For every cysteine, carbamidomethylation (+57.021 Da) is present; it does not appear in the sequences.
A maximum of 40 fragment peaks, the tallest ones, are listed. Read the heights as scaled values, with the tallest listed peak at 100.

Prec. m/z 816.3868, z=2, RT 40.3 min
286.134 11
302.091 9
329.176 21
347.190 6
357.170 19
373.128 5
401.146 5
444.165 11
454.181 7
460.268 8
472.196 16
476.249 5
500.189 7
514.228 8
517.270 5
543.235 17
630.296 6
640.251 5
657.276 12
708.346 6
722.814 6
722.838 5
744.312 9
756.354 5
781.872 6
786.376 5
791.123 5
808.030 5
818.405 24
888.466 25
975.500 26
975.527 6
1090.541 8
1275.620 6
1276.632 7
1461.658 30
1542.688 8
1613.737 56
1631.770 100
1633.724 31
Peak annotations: y3 at 347.190 | y4 at 460.268 | y8 at 888.466 | y9 at 975.500 | y12 at 1275.620 | y14 at 1461.658 | b3 at 286.134 | b4 at 357.170 | b5 at 472.196 | b6 at 543.235 | b7 at 657.276 | b8 at 744.312 | y3-H2O at 329.176 | y14-NH3++ at 722.814 | y15-H2O at 1542.688 | b5-H2O at 454.181 | b7-NH3 at 640.251 | p at 1631.770 | y12 isotope at 1276.632
Proposed peptide: AVDADANSADELLEAK - very high, 99%
PTMs: none
Calculated mass: 1630.7686 Da
Intensity explained: 60%
Backbone bonds with an ion: 9 of 15
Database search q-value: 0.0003
Termini: one end was not made by the enzyme
Order not fixed by the main ion series: A1-V2, A9-L12, E14-K16

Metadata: Protease used: trypsin.